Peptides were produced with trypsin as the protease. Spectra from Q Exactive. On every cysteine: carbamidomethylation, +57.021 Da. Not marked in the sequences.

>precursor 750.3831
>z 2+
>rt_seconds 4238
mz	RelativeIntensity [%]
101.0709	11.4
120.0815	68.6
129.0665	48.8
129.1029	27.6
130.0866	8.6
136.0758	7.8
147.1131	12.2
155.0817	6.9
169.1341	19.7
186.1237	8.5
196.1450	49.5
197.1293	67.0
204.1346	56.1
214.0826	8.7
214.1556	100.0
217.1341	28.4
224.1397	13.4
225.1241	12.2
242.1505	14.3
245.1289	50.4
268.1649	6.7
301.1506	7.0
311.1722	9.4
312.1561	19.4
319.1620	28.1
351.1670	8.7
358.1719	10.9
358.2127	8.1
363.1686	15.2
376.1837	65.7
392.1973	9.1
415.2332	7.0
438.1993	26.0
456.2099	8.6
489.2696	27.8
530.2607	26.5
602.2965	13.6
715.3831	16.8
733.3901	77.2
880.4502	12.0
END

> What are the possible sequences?
QISSGFFPFIGN[Deamidated]GK (confidence 99%)

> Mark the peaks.
* 214.1556 = a2
* 733.3901 = y7
* 120.0815 = immonium F
* 376.1837 = y4
* 204.1346 = y2
* 245.1289 = int FP
* 217.1341 = int FP-CO
* 319.1620 = y3
* 489.2696 = y5
* 129.1029 = y1-H2O
* 530.2607 = int PFIGN[Deamidated]
* 312.1561 = b3-NH3
* 242.1505 = b2
* 602.2965 = b6-H2O
* 224.1397 = b2-H2O
* 147.1131 = y1
* 225.1241 = b2-NH3
* 880.4502 = y8
* 101.0709 = a1
* 358.1719 = y4-H2O
* 311.1722 = b3-H2O
* 392.1973 = int FFP
* 456.2099 = b5-NH3
* 130.0866 = y1-NH3
* 186.1237 = y2-H2O
* 358.2127 = int PFI
* 415.2332 = int PFIG
* 301.1506 = y3-H2O

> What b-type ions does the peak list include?
b2.

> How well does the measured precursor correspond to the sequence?
Computed m/z 750.3801, giving +4.0 ppm error.

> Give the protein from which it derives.
NAD-dependent epimerase/dehydratase family protein (gne, A0A0B7GSC4, Treponema phagedenis), residues 178 to 191.

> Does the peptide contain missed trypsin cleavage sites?
No.